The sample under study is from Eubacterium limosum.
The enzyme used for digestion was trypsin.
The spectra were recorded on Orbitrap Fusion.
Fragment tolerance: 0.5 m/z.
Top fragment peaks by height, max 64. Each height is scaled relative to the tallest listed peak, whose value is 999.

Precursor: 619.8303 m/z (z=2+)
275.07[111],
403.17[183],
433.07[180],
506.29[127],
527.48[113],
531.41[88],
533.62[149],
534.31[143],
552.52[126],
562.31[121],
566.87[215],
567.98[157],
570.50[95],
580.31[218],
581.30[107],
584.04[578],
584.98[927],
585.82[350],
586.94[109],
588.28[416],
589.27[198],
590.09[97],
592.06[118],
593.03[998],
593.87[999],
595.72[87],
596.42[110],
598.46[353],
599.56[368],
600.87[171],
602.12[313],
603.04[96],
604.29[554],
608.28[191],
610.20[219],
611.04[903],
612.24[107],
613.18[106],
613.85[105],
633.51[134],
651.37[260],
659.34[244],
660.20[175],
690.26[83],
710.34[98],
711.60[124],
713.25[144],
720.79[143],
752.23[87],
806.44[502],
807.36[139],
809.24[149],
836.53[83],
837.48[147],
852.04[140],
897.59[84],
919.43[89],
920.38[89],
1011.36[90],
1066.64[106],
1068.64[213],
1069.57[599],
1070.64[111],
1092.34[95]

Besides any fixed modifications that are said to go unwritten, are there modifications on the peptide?
No modifications to list.

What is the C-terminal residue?
Lysine [K].

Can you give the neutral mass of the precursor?
It is 1237.646 Da, since (m/z − 1.00728) × 2 gives that value.

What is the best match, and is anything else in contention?
TAFLFAGQGAQK 0.99

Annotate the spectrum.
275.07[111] [y2],
403.17[183] [y4],
433.07[180] [?],
506.29[127] [?],
527.48[113] [?],
531.41[88] [y5],
533.62[149] [?],
534.31[143] [?],
552.52[126] [?],
562.31[121] [b5-H2O],
566.87[215] [?],
567.98[157] [?],
570.50[95] [?],
580.31[218] [b5],
581.30[107] [b5 M+1],
584.04[578] [?],
584.98[927] [?],
585.82[350] [?],
586.94[109] [?],
588.28[416] [y6],
589.27[198] [y6 M+1],
590.09[97] [?],
592.06[118] [?],
593.03[998] [?],
593.87[999] [?],
595.72[87] [?],
596.42[110] [?],
598.46[353] [?],
599.56[368] [?],
600.87[171] [?],
602.12[313] [?],
603.04[96] [?],
604.29[554] [?],
608.28[191] [?],
610.20[219] [?],
611.04[903] [precursor-H2O²⁺],
612.24[107] [?],
613.18[106] [?],
613.85[105] [?],
633.51[134] [?],
651.37[260] [b6],
659.34[244] [y7],
660.20[175] [?],
690.26[83] [b7-H2O],
710.34[98] [?],
711.60[124] [?],
713.25[144] [?],
720.79[143] [?],
752.23[87] [?],
806.44[502] [y8],
807.36[139] [y8 M+1],
809.24[149] [?],
836.53[83] [b8],
837.48[147] [?],
852.04[140] [?],
897.59[84] [?],
919.43[89] [y9],
920.38[89] [?],
1011.36[90] [?],
1066.64[106] [y10],
1068.64[213] [?],
1069.57[599] [?],
1070.64[111] [?],
1092.34[95] [?]

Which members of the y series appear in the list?
y2, y4, y5, y6, y7, y8, y9 and y10.

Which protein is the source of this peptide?
Malonyl CoA-acyl carrier protein transacylase (B2M23_15225, A0AAC9W453), residues 3 to 14; number of other genes with the same peptide: 1.

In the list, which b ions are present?
b5, b6 and b8.